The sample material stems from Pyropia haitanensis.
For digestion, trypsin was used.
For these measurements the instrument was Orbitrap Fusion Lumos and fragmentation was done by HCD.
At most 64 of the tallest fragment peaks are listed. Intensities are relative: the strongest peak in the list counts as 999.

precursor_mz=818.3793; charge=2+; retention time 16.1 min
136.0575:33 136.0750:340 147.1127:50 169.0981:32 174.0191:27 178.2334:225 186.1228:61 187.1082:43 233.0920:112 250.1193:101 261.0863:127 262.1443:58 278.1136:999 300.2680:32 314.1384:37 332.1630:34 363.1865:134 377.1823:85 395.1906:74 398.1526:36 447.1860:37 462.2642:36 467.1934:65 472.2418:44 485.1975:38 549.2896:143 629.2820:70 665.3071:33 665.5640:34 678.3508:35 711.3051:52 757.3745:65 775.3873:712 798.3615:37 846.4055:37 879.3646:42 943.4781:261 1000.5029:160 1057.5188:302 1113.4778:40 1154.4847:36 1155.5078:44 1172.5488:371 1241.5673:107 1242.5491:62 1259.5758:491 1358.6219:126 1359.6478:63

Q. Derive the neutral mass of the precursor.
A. Computed: 1634.744 Da. Method: (m/z − 1.00728) × 2.

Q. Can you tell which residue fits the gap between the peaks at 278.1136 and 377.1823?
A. It works out to 99.0687, which fits valine (V) (residue mass 99.0684).

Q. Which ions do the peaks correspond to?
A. y1 (147.1127) | y2 (262.1443) | y3 (363.1865) | y4 (462.2642) | y5 (549.2896) | y7 (775.3873) | y9 (943.4781) | y9++ (472.2418) | y10 (1000.5029) | y11 (1057.5188) | y12 (1172.5488) | y13 (1259.5758) | b2 (278.1136) | b3 (377.1823) | y7-H2O (757.3745) | y12-NH3 (1155.5078) | y13-H2O (1241.5673) | y13-NH3 (1242.5491) | b2-NH3 (261.0863) | b4-NH3 (447.1860) | a2 (250.1193) | int. PA (169.0981) | int. VS (187.1082) | int. PES (314.1384) | int. PAPE (395.1906) | int. PESVTD (629.2820) | immonium Y (136.0750)

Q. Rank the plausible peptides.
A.
1) YNVSN[+0.9840]GGPAPESVTDK - secure, 99%

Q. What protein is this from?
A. Uncharacterized protein (I4F81_012622, A0ACC3CJL4, Pyropia yezoensis), residues 131 to 146.

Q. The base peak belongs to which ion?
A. Peak at m/z 278.1136, assigned b2: the first 2 residues (YN), charge 1+.

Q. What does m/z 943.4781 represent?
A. For m/z 943.4781, the assignment is y9: the last 9 residues (PAPESVTDK), charge 1+.